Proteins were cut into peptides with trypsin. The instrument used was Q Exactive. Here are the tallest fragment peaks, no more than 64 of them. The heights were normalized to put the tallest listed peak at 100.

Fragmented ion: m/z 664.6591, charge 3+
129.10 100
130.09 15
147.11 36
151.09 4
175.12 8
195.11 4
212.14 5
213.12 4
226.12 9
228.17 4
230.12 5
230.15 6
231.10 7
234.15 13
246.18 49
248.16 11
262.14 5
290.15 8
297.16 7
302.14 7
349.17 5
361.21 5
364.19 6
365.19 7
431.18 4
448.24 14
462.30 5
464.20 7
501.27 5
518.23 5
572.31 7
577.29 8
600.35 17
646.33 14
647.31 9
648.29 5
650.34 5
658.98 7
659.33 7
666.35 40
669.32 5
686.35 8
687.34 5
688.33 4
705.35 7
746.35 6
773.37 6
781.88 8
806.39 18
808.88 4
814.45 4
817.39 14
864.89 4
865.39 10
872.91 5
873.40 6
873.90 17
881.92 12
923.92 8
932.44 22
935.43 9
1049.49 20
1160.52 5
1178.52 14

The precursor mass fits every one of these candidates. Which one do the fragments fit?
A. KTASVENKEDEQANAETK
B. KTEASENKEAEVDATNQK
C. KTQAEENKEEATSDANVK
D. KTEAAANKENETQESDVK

Option D, KTEAAANKENETQESDVK. b and y ions with a match: 7 for A, 7 for B, 7 for C and 21 for D.

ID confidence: 0.99
Assignments: 129.10: y1-H2O, 130.09: y1-NH3, 147.11: y1, 212.14: b2-H2O, 213.12: b2-NH3, 228.17: y2-H2O, 230.12: int(TQ), 230.15: b2, 231.10: int(TE), 246.18: y2, 302.14: int(TEA), 361.21: y3, 431.18: int(ESDV), 448.24: y4, 501.27: b5, 572.31: b6, 577.29: y5, 658.98: precursor-NH3³⁺, 669.32: b7-NH3, 686.35: b7, 687.34: y6-H2O, 688.33: y6-NH3, 705.35: y6, 746.35: y13²⁺, 773.37: y14-NH3²⁺, 781.88: y14²⁺, 806.39: y7, 808.88: y15-NH3²⁺, 814.45: b8, 817.39: y15²⁺, 864.89: b16-H2O²⁺, 865.39: b16-NH3²⁺, 872.91: y16-H2O²⁺, 873.40: y16-NH3²⁺, 873.90: b16²⁺, 881.92: y16²⁺, 923.92: y17-NH3²⁺, 932.44: y17²⁺, 935.43: y8, 1049.49: y9, 1160.52: y10-H2O, 1178.52: y10